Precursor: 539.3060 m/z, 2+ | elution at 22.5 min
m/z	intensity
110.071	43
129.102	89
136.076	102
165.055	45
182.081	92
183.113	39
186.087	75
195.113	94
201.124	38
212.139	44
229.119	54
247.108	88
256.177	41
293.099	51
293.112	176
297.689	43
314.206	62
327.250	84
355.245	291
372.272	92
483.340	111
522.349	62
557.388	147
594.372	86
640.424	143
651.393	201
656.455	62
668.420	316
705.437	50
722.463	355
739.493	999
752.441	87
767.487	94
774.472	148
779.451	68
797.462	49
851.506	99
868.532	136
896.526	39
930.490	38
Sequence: RVVKGQVEY
How sure: confident
Mods: none; Formula: C48H80N14O14; Calculated monoisotopic mass: 1076.5978 Da; Intensity explained: 59%; Bond coverage: 6 of 8; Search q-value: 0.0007; Species: Homo sapiens; Observed mass: 1076.597 Da; Order not shown by the fragments: R1-V2, G5-Q6
Assignments: y1+ at 182.081, b2+ at 256.177, b3+ at 355.245, b4+ at 483.340, b6+ at 668.420, b7+ at 767.487, b8+ at 896.526, y2-H2O+ at 293.112, b5-H2O+ at 522.349, b6-NH3+ at 651.393, a3+ at 327.250, a6+ at 640.424, a7+ at 739.493, a8+ at 868.532, imm(Y) at 136.076

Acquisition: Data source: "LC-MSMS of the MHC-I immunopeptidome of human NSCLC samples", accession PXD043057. Derived from Homo sapiens. Recorded for this sample: material: lung tumor tissue; clinical group: non-small cell lung carcinoma; extract: MHC class I immunoprecipitation (W6/32), eluted peptides. The peptides were measured without protease digestion. The measurements were made on orbitrap.